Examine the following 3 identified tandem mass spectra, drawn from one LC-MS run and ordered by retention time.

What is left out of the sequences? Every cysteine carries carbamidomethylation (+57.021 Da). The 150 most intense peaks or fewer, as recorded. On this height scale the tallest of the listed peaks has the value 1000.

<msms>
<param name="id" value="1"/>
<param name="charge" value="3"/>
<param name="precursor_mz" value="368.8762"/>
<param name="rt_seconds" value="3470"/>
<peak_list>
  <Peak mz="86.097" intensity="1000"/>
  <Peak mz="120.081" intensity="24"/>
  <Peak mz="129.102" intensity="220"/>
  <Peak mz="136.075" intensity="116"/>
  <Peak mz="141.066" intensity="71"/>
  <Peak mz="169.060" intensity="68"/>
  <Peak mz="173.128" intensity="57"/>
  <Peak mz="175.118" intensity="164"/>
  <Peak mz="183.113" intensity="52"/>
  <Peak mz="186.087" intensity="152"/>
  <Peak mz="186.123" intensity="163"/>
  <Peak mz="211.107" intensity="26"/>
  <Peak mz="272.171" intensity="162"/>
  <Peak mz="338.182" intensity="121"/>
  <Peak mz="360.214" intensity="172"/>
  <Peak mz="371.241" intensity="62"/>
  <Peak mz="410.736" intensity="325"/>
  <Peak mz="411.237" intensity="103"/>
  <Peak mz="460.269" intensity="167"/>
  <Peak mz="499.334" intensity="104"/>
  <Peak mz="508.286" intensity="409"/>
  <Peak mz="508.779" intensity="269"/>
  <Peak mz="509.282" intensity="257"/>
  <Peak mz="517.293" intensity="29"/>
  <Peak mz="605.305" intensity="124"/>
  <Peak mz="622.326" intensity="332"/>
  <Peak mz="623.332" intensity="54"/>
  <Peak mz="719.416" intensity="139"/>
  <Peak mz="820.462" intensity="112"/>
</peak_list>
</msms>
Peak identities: y1+ 175.12, y2+ 272.17, y3+ 371.24, y3++ 186.12, y4+ 499.33, y6+ 719.42, y6++ 360.21, y7+ 820.46, y7++ 410.74, y8++ 460.27, y9++ 517.29, b2+ 186.09, y9-H2O++ 508.29, y9-NH3++ 508.78, b2-NH3+ 169.06, immonium Y 136.08, y7++ isotope 411.24, y9-NH3++ isotope 509.28
Possible identities:
* ANVTGYKVPR (very high)
Modified residues: none | Matched intensity: 59% | Source protein: Long-chain-fatty-acid--CoA ligase (fadD-I, Q88EB7) | Organism: Pseudomonas putida | Order taken from the database: G5-Y6

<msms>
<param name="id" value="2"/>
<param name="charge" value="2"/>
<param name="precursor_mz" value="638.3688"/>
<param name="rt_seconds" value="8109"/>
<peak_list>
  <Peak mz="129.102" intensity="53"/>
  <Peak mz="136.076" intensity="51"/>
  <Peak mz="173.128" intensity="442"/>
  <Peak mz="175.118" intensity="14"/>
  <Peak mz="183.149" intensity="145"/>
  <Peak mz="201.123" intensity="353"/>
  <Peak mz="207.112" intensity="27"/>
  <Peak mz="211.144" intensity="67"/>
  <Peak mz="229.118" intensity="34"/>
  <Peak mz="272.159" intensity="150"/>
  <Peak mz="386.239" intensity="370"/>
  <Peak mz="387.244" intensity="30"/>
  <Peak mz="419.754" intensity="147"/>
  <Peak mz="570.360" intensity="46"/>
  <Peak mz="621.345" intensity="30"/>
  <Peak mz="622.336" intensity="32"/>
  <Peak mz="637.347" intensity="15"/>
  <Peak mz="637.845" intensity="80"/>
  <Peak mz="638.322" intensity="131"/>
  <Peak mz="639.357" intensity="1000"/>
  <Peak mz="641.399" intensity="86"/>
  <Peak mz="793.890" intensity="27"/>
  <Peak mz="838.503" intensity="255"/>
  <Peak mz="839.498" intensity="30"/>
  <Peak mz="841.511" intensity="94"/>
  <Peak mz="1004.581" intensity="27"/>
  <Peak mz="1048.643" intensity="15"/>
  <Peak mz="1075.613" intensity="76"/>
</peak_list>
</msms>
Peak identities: y4+ 386.24, y6+ 570.36, y7+ 641.40, y9+ 841.51, y10+ 1004.58, y11+ 1075.61, b2+ 201.12, b3+ 272.16, y1-H2O+ 129.10, a2+ 173.13, internal-IP-CO 183.15, internal-IP 211.14, immonium Y 136.08, y4+ isotope 387.24
Possible identities:
* TVAYSLAAIPAAK (very high)
Modified residues: none | Matched intensity: 52% | Source protein: ATP-dependent DNA helicase DinG (dinG, Q88NS9) | Organism: Pseudomonas putida | Order taken from the database: T1-V2, S5-L6, A8-I9, P10-K13

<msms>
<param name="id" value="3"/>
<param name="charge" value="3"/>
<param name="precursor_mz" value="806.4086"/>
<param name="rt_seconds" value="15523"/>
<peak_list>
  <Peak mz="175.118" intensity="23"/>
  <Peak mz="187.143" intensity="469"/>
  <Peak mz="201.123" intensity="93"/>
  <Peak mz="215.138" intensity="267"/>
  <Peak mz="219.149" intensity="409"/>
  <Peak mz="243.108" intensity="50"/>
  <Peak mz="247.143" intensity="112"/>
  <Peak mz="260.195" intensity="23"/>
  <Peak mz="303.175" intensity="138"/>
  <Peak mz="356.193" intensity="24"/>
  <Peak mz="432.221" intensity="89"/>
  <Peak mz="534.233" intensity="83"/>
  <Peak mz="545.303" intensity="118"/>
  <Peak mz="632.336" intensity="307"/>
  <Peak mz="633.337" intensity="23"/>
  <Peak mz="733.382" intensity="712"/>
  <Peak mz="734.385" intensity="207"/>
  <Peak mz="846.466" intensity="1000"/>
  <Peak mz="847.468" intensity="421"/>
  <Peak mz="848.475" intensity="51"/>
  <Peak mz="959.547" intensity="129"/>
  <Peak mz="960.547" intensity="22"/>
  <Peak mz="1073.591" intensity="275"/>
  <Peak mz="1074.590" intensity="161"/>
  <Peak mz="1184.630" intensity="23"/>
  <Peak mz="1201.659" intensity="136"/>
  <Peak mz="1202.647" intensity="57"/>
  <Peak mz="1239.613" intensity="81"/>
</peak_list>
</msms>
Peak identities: y1+ 175.12, y2+ 303.18, y3+ 432.22, y4+ 545.30, y5+ 632.34, y6+ 733.38, y7+ 846.47, y8+ 959.55, y9+ 1073.59, y10+ 1201.66, b2+ 215.14, y10-NH3+ 1184.63, a2+ 187.14, internal-SL 201.12, internal-QN 243.11, internal-LQN 356.19, y5+ isotope 633.34, y6+ isotope 734.39, y7+ isotope 847.47, y7+ 2nd isotope 848.48, y8+ isotope 960.55, y9+ isotope 1074.59
Possible identities:
* TLNDDEVNTTLQNILTSLEQR (very high)
Modified residues: none | Matched intensity: 86% | Source protein: Phenylalanine--tRNA ligase beta subunit (pheT, Q88K22) | Organism: Pseudomonas putida | Order taken from the database: T1-L2, N3-L11

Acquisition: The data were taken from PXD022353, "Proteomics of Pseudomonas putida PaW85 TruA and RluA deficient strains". This sample is of Pseudomonas putida KT2440 origin. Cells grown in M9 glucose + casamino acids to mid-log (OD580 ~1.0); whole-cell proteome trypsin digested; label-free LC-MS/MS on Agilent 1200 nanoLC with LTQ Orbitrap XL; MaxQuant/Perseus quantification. Sample conditions: strain: PaW85 (KT2440 isogenic); material: whole cells; genotype: wild type; medium: M9 glucose + casamino acids; time: mid-log phase. enzyme=trypsin. These spectra were measured on LTQ Orbitrap XL.